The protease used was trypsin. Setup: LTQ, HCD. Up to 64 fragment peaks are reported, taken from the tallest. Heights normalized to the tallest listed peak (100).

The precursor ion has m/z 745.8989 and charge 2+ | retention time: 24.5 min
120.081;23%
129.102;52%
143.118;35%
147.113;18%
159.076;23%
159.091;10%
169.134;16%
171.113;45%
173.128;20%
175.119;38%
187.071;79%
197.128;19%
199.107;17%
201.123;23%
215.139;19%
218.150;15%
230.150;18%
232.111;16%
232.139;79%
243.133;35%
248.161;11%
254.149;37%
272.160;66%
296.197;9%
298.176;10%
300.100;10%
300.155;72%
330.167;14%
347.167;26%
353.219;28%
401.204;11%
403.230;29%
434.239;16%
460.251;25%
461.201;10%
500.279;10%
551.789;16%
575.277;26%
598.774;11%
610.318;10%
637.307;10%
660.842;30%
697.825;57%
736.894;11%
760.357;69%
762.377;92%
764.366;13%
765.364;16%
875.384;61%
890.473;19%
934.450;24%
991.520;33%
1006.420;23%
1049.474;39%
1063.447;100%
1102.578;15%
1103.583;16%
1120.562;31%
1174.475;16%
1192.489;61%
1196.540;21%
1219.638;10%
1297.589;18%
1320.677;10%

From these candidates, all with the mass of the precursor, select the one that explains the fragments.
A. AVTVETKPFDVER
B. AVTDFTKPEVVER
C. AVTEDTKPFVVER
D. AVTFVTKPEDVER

Candidate A, AVTVETKPFDVER. How many b and y ions does each candidate match? 12 for A, 8 for B, 9 for C and 8 for D.

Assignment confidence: very high
Identified fragments:
* 120.081 = immonium F
* 143.118 = a2
* 171.113 = b2
* 175.119 = y1
* 254.149 = b3-H2O
* 272.160 = b3
* 330.167 = internal-TVE
* 353.219 = b4-H2O
* 403.230 = y3
* 610.318 = y10++
* 660.842 = y11++
* 736.894 = parent-H2O++
* 762.377 = y6
* 890.473 = y7
* 991.520 = y8
* 1120.562 = y9
* 1219.638 = y10
* 1320.677 = y11